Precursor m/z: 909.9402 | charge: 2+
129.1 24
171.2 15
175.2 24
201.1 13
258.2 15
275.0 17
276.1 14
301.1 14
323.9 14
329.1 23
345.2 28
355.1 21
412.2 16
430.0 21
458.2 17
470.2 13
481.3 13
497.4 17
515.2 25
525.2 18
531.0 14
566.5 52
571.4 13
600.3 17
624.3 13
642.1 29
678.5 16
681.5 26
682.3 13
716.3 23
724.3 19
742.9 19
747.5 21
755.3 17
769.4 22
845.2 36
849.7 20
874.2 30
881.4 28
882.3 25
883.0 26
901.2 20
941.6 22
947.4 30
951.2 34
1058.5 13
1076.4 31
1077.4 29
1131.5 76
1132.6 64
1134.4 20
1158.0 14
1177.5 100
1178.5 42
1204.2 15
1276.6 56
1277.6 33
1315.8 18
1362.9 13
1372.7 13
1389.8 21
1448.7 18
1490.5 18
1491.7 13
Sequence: EAQTLVTEEDEAQVTR, 0.99
Modifications: none; Calculated mass: 1817.8643 Da; Matched intensity: 34%; Bond coverage: 10 of 15; Protein match: DnaJ homolog subfamily C member 17 (dnajc17.S, A0A8J1LKG3); Organism: Xenopus laevis; Order taken from the database: E9-V14
Peak assignments:
* 175.2 = y1
* 201.1 = b2
* 258.2 = y2-H2O
* 276.1 = y2
* 301.1 = a3
* 329.1 = b3
* 412.2 = b4-H2O
* 430.0 = b4
* 515.2 = a5
* 525.2 = b5-H2O
* 624.3 = b6-H2O
* 845.2 = y15++
* 947.4 = y8
* 1076.4 = y9
* 1177.5 = y10
* 1178.5 = y10 iso1
* 1276.6 = y11
* 1277.6 = y11 iso1

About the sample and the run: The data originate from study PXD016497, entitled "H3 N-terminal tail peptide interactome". Sample: Xenopus laevis. Recorded for this sample: material: egg extract; extract: biotinylated H3.3 N-terminal tail peptide pull-down, streptavidin beads. Enzyme: trypsin. MS2 spectra: HCD, acquired on Orbitrap Fusion. MS2 resolution: low (0.5 m/z tolerance).